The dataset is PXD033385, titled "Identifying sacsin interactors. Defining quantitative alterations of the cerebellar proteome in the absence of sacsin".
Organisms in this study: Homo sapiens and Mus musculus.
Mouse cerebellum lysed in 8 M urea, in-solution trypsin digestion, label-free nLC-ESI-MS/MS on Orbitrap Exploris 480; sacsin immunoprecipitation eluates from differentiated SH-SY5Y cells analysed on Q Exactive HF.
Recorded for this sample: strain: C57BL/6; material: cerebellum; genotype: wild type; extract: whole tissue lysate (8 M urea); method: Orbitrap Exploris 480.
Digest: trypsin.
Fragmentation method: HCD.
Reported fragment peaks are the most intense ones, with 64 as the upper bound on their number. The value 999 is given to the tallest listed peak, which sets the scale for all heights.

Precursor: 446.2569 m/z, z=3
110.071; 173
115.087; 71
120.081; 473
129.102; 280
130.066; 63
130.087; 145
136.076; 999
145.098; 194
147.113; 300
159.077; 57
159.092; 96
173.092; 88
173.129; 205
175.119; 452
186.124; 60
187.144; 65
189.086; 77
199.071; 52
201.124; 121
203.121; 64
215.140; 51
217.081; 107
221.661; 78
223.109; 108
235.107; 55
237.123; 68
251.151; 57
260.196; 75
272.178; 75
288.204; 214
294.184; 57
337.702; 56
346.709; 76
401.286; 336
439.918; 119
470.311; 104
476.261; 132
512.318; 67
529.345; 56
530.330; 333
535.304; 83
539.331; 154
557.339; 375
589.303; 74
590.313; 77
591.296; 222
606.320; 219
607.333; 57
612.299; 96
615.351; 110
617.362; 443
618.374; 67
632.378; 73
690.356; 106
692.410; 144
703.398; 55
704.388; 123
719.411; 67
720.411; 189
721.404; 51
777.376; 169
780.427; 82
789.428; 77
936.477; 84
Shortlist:
* LRSLSYSEILR (near certain)
Monoisotopic mass: 1335.7510 Da; Precursor mass error: -1.6 ppm; Intensity explained: 49%; Cleavages seen: 7 of 10; Measured neutral mass: 1335.749 Da; Residues the ladder does not order: L1-L4
Ion assignments: 136.076 -> immonium Y, 175.119 -> y1, 617.362 -> y5, 557.339 -> b5, 401.286 -> y3, 530.330 -> y4, 288.204 -> y2, 173.129 -> SL-CO internal, 720.411 -> b6, 539.331 -> b5-H2O, 692.410 -> a6, 201.124 -> SL internal, 217.081 -> SE internal, 470.311 -> b4, 936.477 -> b8, 780.427 -> y6, 189.086 -> SE-CO internal, 789.428 -> b7-H2O, 512.318 -> y4-H2O, 529.345 -> a5, 199.071 -> SE-H2O internal